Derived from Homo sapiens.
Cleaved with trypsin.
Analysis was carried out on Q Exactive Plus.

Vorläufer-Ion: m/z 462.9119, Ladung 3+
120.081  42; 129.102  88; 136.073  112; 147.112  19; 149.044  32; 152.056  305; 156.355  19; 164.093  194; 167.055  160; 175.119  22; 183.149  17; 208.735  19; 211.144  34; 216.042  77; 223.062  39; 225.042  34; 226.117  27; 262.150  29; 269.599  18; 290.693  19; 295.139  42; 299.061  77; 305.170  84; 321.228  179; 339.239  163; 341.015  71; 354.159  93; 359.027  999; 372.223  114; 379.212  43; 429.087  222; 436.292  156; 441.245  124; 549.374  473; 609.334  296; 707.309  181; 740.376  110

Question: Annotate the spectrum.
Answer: 147.112 = y1 +K; 372.223 = y3 +PQ; 707.309 = y6 +PAS[Phospho]; 354.159 = y6^2; 339.239 = b3 +KPI; 436.292 = b4 +P; 549.374 = b5 +I; 129.102 = y1-18; 441.245 = y4-98; 609.334 = y6-98; 305.170 = y6-98^2; 740.376 = y7-98; 321.228 = b3-18; 183.149 = internal-PI-28; 211.144 = internal-PI; 226.117 = internal-PQ

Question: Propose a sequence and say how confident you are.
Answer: KPIPIMPAS[Phospho]PQK
Estimated confidence: 99%

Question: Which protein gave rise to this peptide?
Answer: Dynamin-1-like protein (DNM1L, O00429), residues 608 to 619.

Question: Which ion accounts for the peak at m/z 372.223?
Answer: The signal at m/z 372.223 is annotated y3: the last 3 residues (PQK), charge 1+.

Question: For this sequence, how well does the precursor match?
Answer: The error is -0.2 ppm relative to the theoretical m/z of 462.9120.

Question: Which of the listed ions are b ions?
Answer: b3, b4 and b5.